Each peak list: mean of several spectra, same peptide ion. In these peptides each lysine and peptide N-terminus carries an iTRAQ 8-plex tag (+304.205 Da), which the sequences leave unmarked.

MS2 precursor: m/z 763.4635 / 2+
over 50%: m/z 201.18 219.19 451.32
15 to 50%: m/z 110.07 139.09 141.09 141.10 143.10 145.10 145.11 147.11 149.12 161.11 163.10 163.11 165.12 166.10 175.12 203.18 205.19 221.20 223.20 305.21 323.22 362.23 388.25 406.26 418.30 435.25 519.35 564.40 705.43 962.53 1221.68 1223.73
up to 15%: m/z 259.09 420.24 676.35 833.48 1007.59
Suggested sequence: TLWQELK (confidence 0.99)
Modified residues: only the fixed ones; Chemical formula: C57[13C]14H116N16[15N]2O18; Share of listed intensity explained: 21%
Peak labels:
451.32	y1
564.40	y2
1007.59	y5
406.26	b1
519.35	b2
705.43	b3
833.48	b4
962.53	b5
305.21	whole tag

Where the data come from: The sample originates from Escherichia coli. Note that fragmentation was by HCD.